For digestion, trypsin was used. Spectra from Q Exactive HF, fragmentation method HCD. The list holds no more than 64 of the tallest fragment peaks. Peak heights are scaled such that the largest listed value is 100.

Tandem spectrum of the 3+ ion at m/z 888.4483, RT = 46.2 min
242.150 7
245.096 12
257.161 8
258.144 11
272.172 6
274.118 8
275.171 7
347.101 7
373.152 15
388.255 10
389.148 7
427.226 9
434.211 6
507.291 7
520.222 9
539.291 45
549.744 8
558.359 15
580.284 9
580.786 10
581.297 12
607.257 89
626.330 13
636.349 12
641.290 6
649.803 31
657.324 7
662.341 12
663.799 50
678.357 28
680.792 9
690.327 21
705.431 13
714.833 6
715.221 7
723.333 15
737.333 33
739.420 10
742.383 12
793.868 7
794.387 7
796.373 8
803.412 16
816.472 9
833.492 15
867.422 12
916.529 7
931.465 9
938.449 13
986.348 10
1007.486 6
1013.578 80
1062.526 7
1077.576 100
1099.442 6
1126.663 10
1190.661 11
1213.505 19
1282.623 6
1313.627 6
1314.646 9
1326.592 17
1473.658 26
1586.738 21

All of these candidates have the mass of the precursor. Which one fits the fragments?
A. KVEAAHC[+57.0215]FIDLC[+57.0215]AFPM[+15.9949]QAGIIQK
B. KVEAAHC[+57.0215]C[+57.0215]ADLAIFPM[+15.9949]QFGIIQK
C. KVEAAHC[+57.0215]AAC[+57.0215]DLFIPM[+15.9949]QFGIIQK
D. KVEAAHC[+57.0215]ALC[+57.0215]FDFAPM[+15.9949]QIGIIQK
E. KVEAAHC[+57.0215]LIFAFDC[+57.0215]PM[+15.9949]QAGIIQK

The peptide is KVEAAHC[+57.0215]AAC[+57.0215]DLFIPM[+15.9949]QFGIIQK (C).

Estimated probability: 99%
Labelled peaks: {"int. IQ": 242.150, "int. PM[+15.9949]": 245.096, "y(2)-18": 257.161, "y(2)-17": 258.144, "y(2)": 275.171, "int. AC[+57.0215]D": 347.101, "int. PM[+15.9949]Q": 373.152, "y(3)": 388.255, "int. C[+57.0215]DL": 389.148, "b(8)^2+": 434.211, "y(9)-64^2+": 507.291, "int. PM[+15.9949]QF": 520.222, "y(9)^2+": 539.291, "b(10)^2+": 549.744, "y(5)": 558.359, "b(11)^2+": 607.257, "b(6)": 636.349, "b(12)^2+": 663.799, "int. PM[+15.9949]QFGI": 690.327, "y(6)": 705.431, "b(13)^2+": 737.333, "b(14)^2+": 793.868, "b(7)": 796.373, "y(7)": 833.492, "b(8)": 867.422, "y(8)-64": 916.529, "b(9)": 938.449, "y(9)-64": 1013.578, "y(9)": 1077.576, "y(10)-64": 1126.663, "y(10)": 1190.661, "b(11)": 1213.505, "b(12)": 1326.592, "b(13)": 1473.658, "b(14)": 1586.738}